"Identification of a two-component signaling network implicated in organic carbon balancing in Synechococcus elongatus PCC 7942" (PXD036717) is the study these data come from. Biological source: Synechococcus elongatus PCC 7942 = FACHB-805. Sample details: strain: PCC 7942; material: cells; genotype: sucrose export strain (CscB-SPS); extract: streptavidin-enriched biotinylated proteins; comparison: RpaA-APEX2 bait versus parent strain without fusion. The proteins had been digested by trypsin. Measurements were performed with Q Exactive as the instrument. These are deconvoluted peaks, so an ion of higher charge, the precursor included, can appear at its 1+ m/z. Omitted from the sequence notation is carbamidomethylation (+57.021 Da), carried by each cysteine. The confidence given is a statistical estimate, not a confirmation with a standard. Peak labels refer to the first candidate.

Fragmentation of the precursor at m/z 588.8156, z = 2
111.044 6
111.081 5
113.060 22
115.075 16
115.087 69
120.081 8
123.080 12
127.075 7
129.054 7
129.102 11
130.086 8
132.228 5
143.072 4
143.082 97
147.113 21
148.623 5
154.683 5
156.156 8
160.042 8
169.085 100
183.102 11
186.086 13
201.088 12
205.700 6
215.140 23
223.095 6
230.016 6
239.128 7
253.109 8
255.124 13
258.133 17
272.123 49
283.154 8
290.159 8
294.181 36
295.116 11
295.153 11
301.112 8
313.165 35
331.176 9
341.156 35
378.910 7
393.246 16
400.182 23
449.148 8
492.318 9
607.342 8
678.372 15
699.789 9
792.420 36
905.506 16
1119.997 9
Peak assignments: y1 = 147.113, y2 = 294.181, y3 = 393.246, y4 = 492.318, y5 = 607.342, y6 = 678.372, y7 = 792.420, y8 = 905.506, b2 = 143.082, b3 = 272.123, y1-H2O = 129.102, y1-NH3 = 130.086, y6-NH3 2+ = 331.176, a2 = 115.087, NA internal = 186.086, AE internal = 201.088, NAD internal = 301.112, NADV internal = 400.182, imm(F) = 120.081
Proposed sequence: AAEINADVVFK (confidence 99%)
Modified residues: none
Share of listed intensity explained: 51%
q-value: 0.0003
From protein: Uridylate kinase (pyrH, Q31QY1)
Location: 147-157
Taxon: Synechococcus elongatus
Stretches of unproven order: none